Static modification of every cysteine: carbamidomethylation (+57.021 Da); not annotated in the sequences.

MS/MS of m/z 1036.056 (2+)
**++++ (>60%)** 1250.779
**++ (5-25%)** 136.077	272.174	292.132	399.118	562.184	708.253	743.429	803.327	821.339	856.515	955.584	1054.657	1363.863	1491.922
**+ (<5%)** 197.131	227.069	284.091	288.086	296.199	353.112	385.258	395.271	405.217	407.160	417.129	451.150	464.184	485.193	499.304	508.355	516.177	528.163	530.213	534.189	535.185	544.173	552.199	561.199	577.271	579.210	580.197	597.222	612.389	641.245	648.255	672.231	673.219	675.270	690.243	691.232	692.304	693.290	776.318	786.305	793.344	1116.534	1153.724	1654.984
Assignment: EDGDYQLPVVVLMLNLPR (confidence 0.99)
Share of listed intensity explained: 88%
From protein: Mitochondrial intermediate peptidase (MIPEP, Q99797)
Protein positions: 459-476
Organism: Homo sapiens
Observed mass: 2070.097 Da
Residues the ladder does not order: E1-D4, P17-R18
Annotated peaks: imm(Y) at 136.077, int(PV) at 197.131, b2-H2O+ at 227.069, y2+ at 272.174, b3-H2O+ at 284.091, int(DGD) at 288.086, int(YQ) at 292.132, int(PVV) at 296.199, y3+ at 385.258, int(PVVV) at 395.271, b4-H2O+ at 399.118, int(YQL) at 405.217, int(DYQ) at 407.160, b4+ at 417.129, int(DGDY) at 451.150, int(GDYQ) at 464.184, y4+ at 499.304, int(PVVVL) at 508.355, a5+ at 552.199, b5-H2O+ at 562.184, b5+ at 580.197, y5+ at 612.389, b6-H2O+ at 690.243, b6-NH3+ at 691.232, b6+ at 708.253, y6+ at 743.429, a7+ at 793.344, b7-H2O+ at 803.327, b7+ at 821.339, y7+ at 856.515, y8+ at 955.584, y9+ at 1054.657, b10+ at 1116.534, y10+ at 1153.724, y11+ at 1250.779, y12+ at 1363.863, y13+ at 1491.922, y14+ at 1654.984

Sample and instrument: In terms of species, the sample is from Homo sapiens. Proteolytic enzyme: trypsin. Method used for fragmentation: HCD.